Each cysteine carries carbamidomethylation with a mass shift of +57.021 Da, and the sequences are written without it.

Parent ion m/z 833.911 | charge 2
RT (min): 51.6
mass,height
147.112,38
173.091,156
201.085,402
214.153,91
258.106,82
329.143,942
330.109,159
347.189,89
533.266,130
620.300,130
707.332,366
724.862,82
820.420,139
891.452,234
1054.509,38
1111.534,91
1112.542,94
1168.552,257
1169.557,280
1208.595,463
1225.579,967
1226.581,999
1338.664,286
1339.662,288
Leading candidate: AEQLGGGYALSSWAEK (99%)
Mods: none; Formula: C74H111N19O25; Calculated mass: 1665.7999 Da; Bond coverage: 13 of 15; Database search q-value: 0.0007; Measured neutral mass: 1665.807 Da; Stretches of unproven order: A1-E2, A14-E15
Peak annotations: y1 = 147.112 | y3 = 347.189 | y4 = 533.266 | y5 = 620.300 | y6 = 707.332 | y7 = 820.420 | y8 = 891.452 | y9 = 1054.509 | y10 = 1111.534 | y11 = 1168.552 | y12 = 1225.579 | y13 = 1338.664 | b2 = 201.085 | b3 = 329.143 | y14-H2O^2+ = 724.862 | a2 = 173.091 | int EQ = 258.106 | y10 13C = 1112.542 | y11 13C = 1169.557 | y12 13C = 1226.581 | y13 13C = 1339.662

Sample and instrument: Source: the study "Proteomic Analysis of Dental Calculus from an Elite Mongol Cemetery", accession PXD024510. Sample conditions: organism: Homo sapiens; material: dental calculus (archaeological); extract: SP3 protein extraction, trypsin digest. The proteins had been digested by trypsin. Mass spectrometer used: Q Exactive.